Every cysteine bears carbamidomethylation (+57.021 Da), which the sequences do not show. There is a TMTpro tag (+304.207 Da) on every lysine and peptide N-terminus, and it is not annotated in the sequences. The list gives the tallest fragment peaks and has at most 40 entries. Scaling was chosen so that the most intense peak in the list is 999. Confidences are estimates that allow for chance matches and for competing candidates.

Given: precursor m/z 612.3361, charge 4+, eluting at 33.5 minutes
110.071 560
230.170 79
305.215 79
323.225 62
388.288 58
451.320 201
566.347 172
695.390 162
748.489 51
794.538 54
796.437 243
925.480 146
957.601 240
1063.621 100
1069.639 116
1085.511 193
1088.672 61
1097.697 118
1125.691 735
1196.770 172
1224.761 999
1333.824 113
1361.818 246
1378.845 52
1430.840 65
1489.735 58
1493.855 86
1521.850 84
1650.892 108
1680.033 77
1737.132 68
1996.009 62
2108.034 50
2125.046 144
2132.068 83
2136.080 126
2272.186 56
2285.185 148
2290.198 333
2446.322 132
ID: GKYPAVHCETEDK
Match confidence: confident, 99%
PTMs: only the fixed ones | Chemical formula: C89[13C]21H175N21[15N]6O32S | Monoisotopic mass: 2445.3144 Da | Precursor error: +0.4 ppm | Stretches of unproven order: G1-K2, P4-A5
Marked peaks:
110.071  immonium H
305.215  intact tag
451.320  y1+
566.347  y2+
695.390  y3+
794.538  b2+
796.437  y4+
925.480  y5+
957.601  b3+
1085.511  y6+
1097.697  a5+
1125.691  b5+
1196.770  a6+
1224.761  b6+
1333.824  a7+
1361.818  b7+
1489.735  y10+
1493.855  a8+
1521.850  b8+
1650.892  b9+
1996.009  b12+
2446.322  precursor+

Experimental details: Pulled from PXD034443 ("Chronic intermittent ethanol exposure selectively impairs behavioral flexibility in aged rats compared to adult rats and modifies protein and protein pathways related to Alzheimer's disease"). Derived from Rattus norvegicus. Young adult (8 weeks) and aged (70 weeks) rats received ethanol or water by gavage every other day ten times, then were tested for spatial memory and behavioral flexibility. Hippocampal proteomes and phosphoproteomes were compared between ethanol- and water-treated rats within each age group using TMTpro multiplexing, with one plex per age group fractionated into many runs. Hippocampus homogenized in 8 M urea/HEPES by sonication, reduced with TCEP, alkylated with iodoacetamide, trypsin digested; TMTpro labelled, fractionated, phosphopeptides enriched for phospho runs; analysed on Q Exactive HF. Sample conditions: material: hippocampus; time: young adult (8 weeks old at start); tmt mix: ethanol gavage and water gavage rats; fraction: 14. Digestion: trypsin. Recorded on Q Exactive HF.